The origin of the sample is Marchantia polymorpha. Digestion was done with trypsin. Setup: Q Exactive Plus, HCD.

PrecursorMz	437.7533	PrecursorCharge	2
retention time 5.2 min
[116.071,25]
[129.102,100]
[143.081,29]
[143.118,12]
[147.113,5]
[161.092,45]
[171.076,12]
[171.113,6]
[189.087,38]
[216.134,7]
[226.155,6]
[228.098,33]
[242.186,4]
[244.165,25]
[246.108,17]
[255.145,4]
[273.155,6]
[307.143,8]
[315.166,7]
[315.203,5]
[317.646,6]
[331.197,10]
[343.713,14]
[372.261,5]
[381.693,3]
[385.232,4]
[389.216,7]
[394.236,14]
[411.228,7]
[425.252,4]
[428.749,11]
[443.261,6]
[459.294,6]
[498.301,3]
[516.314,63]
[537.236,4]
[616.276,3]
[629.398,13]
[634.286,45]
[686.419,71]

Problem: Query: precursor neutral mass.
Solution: Multiplying (m/z − 1.00728) by 2 gives a neutral mass of 873.492 Da.

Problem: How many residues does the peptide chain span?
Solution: 9 amino acid residues.

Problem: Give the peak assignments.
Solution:
147.113 y1 +K
244.165 y2 +P
372.261 y3 +K
459.294 y4 +S
516.314 y5 +G
629.398 y6 +L
315.203 y6²⁺
686.419 y7 +G
343.713 y7²⁺
394.236 y8²⁺ +T
189.087 b2 +ST
246.108 b3 +G
129.102 y1-H2O
226.155 y2-H2O
498.301 y5-H2O
385.232 y8-H2O²⁺
171.076 b2-H2O
228.098 b3-H2O
161.092 a2
428.749 parent-H2O²⁺
143.118 internal GL-CO
171.113 internal GL
216.134 internal SK
255.145 internal GSK-H2O
273.155 internal GSK
315.166 internal GLGS

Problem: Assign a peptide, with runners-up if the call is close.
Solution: {"STGLGSKPK": "confident"}

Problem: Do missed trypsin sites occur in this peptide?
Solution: There are none.